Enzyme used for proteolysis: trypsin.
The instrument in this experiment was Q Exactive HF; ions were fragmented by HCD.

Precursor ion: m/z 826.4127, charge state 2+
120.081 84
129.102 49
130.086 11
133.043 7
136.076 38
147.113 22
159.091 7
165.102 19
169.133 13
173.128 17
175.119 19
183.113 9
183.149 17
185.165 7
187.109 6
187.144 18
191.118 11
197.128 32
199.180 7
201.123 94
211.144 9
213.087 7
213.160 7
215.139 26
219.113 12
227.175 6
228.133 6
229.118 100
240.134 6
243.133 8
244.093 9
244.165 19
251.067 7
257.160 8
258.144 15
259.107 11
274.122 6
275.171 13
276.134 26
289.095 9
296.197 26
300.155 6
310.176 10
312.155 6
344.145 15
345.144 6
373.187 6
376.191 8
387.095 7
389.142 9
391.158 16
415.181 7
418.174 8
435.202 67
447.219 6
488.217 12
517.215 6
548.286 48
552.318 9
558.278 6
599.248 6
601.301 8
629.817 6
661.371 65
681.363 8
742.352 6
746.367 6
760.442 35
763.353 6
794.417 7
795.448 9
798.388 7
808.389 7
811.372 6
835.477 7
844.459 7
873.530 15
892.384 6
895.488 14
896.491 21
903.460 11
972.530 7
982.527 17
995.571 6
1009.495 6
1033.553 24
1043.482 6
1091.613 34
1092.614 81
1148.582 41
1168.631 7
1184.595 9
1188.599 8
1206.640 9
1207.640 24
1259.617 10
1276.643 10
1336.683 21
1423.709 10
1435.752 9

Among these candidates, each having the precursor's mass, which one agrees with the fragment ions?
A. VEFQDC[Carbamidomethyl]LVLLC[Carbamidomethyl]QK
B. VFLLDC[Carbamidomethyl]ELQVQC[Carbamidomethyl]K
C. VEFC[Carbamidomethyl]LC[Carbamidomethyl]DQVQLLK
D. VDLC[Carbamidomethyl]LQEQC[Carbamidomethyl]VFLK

Answer: A

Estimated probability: 99%
Interpreted peaks:
229.118,b2
201.123,a2
120.081,imm F
435.202,y3
661.371,y5
129.102,y1-18
548.286,y4
1148.582,y9
760.442,y6
276.134,internal FQ
1033.553,y8
147.113,y1
391.158,internal FQD
873.530,y7
258.144,y2-17
275.171,y2
488.217,internal DC[Carbamidomethyl]LV
130.086,y1-17
1259.617,y10-17
1276.643,y10
1423.709,y11
289.095,internal C[Carbamidomethyl]Q
244.093,internal QD
418.174,y3-17
257.160,y2-18
376.191,b3
133.043,imm C(cam)
213.160,internal LV
185.165,internal LV-28
199.180,internal LL-28
629.817,y10-18^2
892.384,b7
227.175,internal LL
274.122,internal C[Carbamidomethyl]L